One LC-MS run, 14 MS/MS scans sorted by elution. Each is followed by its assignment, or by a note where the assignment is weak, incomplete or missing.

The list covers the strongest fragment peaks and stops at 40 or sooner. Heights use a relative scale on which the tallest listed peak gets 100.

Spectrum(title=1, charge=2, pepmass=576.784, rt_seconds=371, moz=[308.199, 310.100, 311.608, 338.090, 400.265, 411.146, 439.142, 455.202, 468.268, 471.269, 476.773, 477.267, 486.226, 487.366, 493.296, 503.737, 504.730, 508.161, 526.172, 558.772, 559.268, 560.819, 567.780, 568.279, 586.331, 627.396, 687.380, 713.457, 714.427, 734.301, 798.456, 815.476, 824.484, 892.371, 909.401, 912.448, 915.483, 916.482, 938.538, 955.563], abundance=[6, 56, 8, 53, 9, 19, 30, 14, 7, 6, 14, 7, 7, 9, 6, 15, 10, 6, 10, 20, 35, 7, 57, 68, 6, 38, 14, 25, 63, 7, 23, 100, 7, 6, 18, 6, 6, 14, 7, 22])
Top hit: C(pyrocam)GHTSNLRPK, 0.75
Interpreted peaks: y7 815.476; parent-17^2 568.279; y6 714.427; parent-18^2 567.780; a3 310.100; b3 338.090; y5 627.396; b4 439.142; y7-17 798.456; a4 411.146; b8 909.401; b9^2 503.737; b8^2 455.202; y8^2 476.773; b5 526.172; y3 400.265; b6-18^2 311.608; b5-18 508.161; internal SNLR 471.269; b8-17 892.371

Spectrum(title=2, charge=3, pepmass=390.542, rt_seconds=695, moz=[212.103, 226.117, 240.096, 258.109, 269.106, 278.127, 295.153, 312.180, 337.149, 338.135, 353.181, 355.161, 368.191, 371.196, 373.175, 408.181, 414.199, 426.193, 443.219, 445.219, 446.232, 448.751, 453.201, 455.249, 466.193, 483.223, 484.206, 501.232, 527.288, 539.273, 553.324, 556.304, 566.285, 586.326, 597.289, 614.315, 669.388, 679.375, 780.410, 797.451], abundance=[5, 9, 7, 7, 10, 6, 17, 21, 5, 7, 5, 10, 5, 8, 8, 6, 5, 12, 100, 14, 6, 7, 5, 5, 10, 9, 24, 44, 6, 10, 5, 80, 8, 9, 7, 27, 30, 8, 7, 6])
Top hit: DKEQILMHR, 0.99
Intensity explained: 78%
Cleavage: one end was not made by the enzyme
Interpreted peaks: y3 443.219; y4 556.304; b4 501.232; y5 669.388; b5 614.315; b4-17 484.206; y2 312.180; y2-17 295.153; y3-17 426.193; internal MH 269.106; b3-18 355.161; y4-17 539.273; b4-18 483.223; b2-18 226.117; b3 373.175; internal EQI 371.196; internal EQ-18 240.096; internal EQ 258.109; b5-17 597.289; y6 797.451; internal EQI-18 353.181

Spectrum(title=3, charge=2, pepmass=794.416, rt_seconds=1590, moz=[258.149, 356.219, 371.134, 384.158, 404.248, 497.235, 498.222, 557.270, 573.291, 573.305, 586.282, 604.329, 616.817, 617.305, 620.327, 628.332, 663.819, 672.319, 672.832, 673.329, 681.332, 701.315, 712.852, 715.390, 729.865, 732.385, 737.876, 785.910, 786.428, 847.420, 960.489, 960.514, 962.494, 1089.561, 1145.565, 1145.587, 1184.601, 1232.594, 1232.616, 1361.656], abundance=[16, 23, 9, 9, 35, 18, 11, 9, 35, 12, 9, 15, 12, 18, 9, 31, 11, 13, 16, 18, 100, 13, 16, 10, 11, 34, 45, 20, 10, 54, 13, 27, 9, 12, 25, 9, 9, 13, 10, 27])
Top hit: unassigned

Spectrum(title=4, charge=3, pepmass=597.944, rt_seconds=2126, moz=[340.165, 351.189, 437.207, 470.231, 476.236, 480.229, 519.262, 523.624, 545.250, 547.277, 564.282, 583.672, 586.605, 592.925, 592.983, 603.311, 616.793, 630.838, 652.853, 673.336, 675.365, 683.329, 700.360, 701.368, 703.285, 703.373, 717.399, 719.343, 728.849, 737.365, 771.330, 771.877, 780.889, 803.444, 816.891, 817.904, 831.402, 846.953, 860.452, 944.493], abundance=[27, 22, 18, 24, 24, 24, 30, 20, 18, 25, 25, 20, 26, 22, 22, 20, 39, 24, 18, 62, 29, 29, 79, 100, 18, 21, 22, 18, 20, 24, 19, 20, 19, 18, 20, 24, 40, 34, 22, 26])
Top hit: C(cam)AYTNHTLMPEAVER, 0.85
Intensity explained: 21%
Cleavage: one end was not made by the enzyme
Interpreted peaks: y6 700.360; y7 831.402; y6-17 683.329; y8 944.493; y5 603.311; y13-18^2 771.877; y13^2 780.889

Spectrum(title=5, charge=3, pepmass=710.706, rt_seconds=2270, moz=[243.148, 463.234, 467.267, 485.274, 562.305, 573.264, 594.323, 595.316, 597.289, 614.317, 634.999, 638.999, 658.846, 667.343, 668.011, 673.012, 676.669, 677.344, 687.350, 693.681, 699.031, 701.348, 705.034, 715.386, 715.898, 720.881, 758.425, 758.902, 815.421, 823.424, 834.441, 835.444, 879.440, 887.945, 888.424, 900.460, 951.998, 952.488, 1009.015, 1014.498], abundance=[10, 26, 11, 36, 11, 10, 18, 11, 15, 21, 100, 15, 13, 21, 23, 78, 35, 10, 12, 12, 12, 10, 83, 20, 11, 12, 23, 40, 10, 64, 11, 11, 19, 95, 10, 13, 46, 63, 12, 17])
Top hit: unidentified

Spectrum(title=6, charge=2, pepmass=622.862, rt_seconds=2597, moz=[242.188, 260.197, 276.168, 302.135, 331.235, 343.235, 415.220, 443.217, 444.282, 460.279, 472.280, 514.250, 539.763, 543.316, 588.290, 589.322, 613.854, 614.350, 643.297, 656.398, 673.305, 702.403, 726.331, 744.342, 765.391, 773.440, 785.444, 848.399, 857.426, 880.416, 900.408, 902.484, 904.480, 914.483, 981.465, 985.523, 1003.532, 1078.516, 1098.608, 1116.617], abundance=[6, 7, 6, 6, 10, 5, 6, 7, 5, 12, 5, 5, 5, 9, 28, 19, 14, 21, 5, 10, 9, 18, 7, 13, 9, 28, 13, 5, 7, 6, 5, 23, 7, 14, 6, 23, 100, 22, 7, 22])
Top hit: not identified

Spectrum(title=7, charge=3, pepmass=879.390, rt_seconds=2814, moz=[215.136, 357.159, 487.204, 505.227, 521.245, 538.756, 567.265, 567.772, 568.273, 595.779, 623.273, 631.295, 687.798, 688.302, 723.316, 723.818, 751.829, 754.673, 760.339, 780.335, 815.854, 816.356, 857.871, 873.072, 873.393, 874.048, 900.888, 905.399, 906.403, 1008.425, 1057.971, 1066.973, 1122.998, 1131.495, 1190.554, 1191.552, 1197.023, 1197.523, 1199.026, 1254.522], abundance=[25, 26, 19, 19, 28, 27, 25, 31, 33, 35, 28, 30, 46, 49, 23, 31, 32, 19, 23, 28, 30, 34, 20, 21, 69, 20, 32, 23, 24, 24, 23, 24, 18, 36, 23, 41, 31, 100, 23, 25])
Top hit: ELDEMNDRLEEAGGATSSQ(-nh3)VEMNK, 0.30; ELDEMNDRLEEAGGATSSQVEMN(-nh3)K, 0.15; EIDEMNDRLEEAGGATSSQVEMN(-nh3)K, 0.15
Interpreted peaks (best match): y22^2 1197.523; parent-18^3 873.393; b11^2+i 688.302; b11^2 687.798; y12 1191.552; y21-17^2 1131.495; b15^2+i 816.356; b17-18^2 900.888; b13^2 751.829; b12^2+i 723.818; b15^2 815.854; b14^2 780.335; b10^2 623.273; y4 521.245; a2 215.136; y8+i 906.403; y20-17^2 1066.973; b12^2 723.316; y8 905.399; y21^3 760.339; b16-17^2 857.871; b4 487.204; b21^2 1122.998

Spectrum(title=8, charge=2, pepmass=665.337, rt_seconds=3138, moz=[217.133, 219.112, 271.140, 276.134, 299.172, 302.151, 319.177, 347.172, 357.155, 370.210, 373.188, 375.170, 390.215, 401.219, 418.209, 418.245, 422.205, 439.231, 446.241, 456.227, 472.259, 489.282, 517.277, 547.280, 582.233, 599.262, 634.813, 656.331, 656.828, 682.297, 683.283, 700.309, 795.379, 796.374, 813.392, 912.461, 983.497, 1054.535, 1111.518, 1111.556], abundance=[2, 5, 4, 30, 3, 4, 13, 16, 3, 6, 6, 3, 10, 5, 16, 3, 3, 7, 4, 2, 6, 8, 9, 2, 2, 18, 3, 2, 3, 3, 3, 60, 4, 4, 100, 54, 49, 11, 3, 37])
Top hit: AFGAAVLTC(cam)YT(fo)K, 0.85
Intensity explained: 88%
Interpreted peaks: y6 813.392; y5 700.309; y7 912.461; y8 983.497; y10 1111.556; b3 276.134; y4 599.262; b4 347.172; b5 418.209; a4 319.177; y9 1054.535; a5 390.215; b6 517.277; y3 439.231; b2 219.112; y6-17 796.374; y6-18 795.379; y5-18 682.297; y5-17 683.283; parent-17^2 656.828; internal LTC(cam) 375.170; internal GAAV 299.172; y4-17 582.233; y10-18^2 547.280; parent-18^2 656.331

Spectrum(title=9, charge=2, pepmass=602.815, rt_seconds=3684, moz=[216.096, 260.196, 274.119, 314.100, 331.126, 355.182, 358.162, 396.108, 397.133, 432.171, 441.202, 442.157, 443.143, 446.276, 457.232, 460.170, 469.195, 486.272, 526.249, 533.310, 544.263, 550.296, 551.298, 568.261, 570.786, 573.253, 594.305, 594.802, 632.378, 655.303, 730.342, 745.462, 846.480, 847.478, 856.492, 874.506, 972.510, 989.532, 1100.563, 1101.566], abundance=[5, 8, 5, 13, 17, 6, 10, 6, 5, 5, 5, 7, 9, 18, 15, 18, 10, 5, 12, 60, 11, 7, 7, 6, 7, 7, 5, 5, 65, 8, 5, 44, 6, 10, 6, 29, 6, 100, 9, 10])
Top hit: unidentified

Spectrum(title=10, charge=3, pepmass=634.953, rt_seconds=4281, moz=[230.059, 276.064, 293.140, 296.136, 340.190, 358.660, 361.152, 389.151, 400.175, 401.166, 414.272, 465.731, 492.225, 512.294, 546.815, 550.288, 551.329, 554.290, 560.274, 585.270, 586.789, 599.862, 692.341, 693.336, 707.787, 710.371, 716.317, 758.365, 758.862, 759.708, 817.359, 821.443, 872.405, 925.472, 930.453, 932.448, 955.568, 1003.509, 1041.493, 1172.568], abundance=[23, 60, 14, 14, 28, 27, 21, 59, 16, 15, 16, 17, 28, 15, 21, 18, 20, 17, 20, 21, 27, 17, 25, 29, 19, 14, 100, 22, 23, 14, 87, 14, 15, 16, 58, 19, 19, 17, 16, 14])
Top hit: unidentified

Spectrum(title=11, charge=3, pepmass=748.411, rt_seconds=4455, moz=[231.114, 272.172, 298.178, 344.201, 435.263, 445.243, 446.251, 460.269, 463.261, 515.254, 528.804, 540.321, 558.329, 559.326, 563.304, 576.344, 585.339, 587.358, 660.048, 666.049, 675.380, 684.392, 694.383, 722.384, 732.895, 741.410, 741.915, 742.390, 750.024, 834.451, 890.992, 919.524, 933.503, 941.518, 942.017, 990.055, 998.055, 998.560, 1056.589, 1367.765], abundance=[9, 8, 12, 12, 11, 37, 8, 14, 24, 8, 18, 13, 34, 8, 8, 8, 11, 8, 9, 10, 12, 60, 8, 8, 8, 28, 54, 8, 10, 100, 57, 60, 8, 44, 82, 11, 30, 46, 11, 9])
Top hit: FTLTLWNPTTQPVLRH(ox)FR, 0.15; FTLTLWNPTTQP(ox)VLRHFR, 0.15
Localization is not certain.
Interpreted peaks (best match): y13^2 834.451; y15^2+i 942.017; y11^2 684.392; y14^2 890.992; y16^2+i 998.560; y15^2 941.518; b4-18 445.243; b5-18 558.329; y16^2 998.055; y12^2 741.410; b4 463.261; b3-18 344.201; y11-18^2 675.380; a4 435.263; y9^2 585.339; y11 1367.765; b2-18 231.114; b5 576.344; y12-17^2 732.895

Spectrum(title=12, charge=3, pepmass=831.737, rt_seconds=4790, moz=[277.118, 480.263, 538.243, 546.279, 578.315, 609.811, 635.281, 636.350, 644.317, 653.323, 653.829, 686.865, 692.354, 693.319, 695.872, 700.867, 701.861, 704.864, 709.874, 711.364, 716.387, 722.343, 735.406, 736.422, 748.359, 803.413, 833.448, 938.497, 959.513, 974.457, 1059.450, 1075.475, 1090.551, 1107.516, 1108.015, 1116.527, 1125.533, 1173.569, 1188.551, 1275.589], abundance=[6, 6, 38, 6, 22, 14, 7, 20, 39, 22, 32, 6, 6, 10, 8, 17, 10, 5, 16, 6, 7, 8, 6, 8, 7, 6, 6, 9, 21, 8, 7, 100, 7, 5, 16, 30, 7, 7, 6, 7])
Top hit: no confident match

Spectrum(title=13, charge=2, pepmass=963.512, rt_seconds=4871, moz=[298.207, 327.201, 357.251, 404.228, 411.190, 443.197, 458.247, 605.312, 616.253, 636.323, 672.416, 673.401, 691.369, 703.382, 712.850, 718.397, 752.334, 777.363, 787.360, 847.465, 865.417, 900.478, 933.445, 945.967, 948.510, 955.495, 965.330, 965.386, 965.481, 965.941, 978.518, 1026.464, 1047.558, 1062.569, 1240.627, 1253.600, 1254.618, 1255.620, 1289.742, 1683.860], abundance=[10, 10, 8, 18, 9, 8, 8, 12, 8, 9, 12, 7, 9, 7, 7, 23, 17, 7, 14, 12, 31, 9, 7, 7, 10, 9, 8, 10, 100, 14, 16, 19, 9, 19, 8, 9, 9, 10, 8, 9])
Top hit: LNFFNDKVFQ(deam)PAFIPK, 0.45
Interpreted peaks: b8 978.518; y6 672.416; b10+i 1255.620; y8 948.510; b5 636.323; b10 1254.618; y3 357.251

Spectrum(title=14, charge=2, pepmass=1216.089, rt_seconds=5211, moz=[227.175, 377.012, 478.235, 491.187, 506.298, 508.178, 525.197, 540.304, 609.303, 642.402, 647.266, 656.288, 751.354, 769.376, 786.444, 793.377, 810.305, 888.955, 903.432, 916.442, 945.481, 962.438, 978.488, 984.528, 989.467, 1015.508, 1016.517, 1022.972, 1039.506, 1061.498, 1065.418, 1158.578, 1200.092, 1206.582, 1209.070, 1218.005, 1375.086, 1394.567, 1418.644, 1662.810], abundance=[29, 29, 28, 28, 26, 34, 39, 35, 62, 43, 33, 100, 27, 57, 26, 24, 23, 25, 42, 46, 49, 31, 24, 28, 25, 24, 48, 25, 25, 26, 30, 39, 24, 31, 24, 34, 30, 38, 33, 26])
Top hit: no peptide assigned

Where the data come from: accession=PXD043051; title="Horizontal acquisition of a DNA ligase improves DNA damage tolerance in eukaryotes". The sample analysed here came from Adineta vaga. Cleaved with trypsin. Acquired on timsTOF Pro.